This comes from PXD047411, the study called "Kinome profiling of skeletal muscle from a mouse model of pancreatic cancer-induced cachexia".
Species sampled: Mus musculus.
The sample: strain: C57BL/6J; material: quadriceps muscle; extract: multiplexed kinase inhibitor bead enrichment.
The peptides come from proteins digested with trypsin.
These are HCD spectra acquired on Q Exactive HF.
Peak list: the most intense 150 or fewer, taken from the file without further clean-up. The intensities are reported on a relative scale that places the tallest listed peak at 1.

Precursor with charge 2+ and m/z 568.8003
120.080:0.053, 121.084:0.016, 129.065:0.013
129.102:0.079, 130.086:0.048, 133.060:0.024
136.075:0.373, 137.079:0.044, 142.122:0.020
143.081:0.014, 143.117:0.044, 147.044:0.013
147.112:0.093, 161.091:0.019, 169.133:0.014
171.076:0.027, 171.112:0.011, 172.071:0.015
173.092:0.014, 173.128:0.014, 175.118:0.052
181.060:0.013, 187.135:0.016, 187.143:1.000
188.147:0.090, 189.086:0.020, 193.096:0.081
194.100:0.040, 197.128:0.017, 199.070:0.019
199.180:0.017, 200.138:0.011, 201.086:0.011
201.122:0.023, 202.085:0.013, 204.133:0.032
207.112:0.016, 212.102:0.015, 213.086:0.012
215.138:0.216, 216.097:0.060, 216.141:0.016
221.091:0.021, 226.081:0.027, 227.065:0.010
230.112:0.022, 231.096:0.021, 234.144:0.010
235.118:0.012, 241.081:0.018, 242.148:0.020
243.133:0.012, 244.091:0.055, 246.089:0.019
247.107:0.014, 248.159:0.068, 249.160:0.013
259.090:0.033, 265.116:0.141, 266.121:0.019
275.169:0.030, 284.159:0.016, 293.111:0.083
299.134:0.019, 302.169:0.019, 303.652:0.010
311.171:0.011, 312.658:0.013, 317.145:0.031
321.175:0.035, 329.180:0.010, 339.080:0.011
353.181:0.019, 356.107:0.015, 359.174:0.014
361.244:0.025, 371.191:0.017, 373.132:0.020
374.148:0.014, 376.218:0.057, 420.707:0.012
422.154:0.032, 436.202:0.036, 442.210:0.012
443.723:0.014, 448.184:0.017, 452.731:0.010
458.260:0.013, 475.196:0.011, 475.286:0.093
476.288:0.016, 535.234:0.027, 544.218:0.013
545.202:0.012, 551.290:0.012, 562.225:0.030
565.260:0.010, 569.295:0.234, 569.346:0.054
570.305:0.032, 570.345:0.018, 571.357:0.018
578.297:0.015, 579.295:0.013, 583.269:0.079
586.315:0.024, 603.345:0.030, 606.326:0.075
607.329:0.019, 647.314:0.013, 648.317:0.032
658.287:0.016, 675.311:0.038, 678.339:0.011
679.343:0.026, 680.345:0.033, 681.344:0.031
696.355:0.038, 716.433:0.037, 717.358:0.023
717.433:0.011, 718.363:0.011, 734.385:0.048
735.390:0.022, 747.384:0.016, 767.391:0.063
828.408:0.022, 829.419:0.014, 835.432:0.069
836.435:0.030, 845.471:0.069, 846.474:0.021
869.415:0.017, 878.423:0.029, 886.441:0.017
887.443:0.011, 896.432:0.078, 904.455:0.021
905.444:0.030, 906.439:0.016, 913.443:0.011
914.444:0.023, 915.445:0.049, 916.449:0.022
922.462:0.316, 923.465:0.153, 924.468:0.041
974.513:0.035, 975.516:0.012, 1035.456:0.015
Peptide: TLSTQMNITK
Match confidence: almost certain
Modifications: none; Chemical formula: C47H85N13O17S; Mass error: -4.1 ppm; Bonds covered: 8 of 9; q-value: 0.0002; Protein match: Titin (Ttn, A2ASS6); Location: 34832-34841; Species: Mus musculus; Measured neutral mass: 1135.586 Da; Order not shown by the fragments: T1-L2
Ion assignments:
y1-H2O: 129.10
y1-NH3: 130.09
y1: 147.11
int(ST-CO): 161.09
int(ST-H2O): 171.08
int(LS-CO): 173.13
a2: 187.14
a2 13C: 188.15
int(ST): 189.09
b2-H2O: 197.13
int(LS): 201.12
int(TQ-H2O): 212.10
b2: 215.14
b2 13C: 216.14
int(TQ): 230.11
int(MN): 246.09
y2: 248.16
y2 13C: 249.16
b3-H2O: 284.16
int(STQ-H2O): 299.13
b3: 302.17
int(NIT-H2O): 311.17
int(STQ): 317.15
int(NIT): 329.18
int(MNI): 359.17
y3: 361.24
int(QMN): 374.15
int(STQM): 448.18
y8-H2O++: 452.73
y4-NH3: 458.26
int(TQMN): 475.20
y4: 475.29
y4 13C: 476.29
y5: 606.33
y5 13C: 607.33
y6-NH3: 717.36
y6-NH3 13C: 718.36
y6: 734.39
y6 13C: 735.39
y7: 835.43
y7 13C: 836.44
y8-H2O: 904.46
y8-NH3: 905.44
y8: 922.46
y8 13C: 923.47
y8 13C2: 924.47